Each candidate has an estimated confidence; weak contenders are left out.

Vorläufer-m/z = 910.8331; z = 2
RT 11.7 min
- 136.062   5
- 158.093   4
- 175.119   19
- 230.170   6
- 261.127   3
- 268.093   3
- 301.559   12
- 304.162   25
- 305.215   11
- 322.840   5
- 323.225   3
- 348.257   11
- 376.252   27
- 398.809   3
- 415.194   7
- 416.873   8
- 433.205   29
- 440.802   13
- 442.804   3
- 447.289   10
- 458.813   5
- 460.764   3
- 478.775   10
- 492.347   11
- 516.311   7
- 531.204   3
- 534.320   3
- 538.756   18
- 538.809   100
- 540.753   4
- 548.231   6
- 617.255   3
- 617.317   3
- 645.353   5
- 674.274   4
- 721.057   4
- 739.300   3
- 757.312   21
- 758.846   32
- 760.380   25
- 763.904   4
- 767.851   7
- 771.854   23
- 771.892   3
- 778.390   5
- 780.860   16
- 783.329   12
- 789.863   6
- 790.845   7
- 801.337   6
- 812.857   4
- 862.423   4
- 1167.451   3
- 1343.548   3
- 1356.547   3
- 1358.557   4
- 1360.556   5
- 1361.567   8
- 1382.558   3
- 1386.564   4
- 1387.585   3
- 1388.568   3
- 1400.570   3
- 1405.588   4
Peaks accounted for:
m/z 158.09: y1-NH3+
m/z 175.12: y1+
m/z 304.16: y2+
m/z 305.22: cleaved tag
m/z 348.26: a1+
m/z 376.25: b1+
m/z 415.19: y3-H2O+
m/z 433.21: y3+
m/z 447.29: b2+
m/z 516.31: b3-H3PO4+
m/z 531.20: y4-NH3+
m/z 548.23: y4+
m/z 617.26: y5-H3PO4+
m/z 645.35: b4-H3PO4+
m/z 760.38: b5-H3PO4+
Suggested sequence: (+304.21)-AAS(+79.97)EDM(+15.99)TS(+79.97)DEER, weak or (+304.21)-AASEDM(+15.99)T(+79.97)S(+79.97)DEER, weak or (+304.21)-AAS(+79.97)EDM(+15.99)T(+79.97)SDEER, very weak
Same sequence; the site is what is uncertain.
Taxon: Mus musculus

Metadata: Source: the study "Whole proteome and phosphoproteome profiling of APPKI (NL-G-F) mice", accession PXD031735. Sample: Mus musculus. Experimental condition: material: brain. Cleaved with trypsin. Recorded with HCD fragmentation (instrument: Q Exactive HF).